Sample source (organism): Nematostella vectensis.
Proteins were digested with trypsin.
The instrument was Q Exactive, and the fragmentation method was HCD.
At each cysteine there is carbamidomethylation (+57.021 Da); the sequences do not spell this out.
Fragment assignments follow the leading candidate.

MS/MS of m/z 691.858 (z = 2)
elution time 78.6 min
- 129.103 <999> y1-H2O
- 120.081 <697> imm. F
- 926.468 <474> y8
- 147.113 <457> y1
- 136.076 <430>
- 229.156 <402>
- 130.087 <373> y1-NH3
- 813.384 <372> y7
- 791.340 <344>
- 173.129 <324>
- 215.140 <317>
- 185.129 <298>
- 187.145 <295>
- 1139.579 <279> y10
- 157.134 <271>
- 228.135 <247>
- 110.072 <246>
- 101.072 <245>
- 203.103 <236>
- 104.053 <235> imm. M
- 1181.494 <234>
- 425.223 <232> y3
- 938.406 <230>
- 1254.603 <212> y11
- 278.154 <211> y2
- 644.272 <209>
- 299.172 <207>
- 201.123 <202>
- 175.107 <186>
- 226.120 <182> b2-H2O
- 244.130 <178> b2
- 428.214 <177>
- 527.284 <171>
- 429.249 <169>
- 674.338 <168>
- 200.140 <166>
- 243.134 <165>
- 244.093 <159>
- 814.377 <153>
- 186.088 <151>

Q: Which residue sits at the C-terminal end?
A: K = lysine.

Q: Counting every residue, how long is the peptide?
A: Residues: 12.

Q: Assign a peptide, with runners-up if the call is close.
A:
1) KDNVISSVDFMK (prob. 0.99)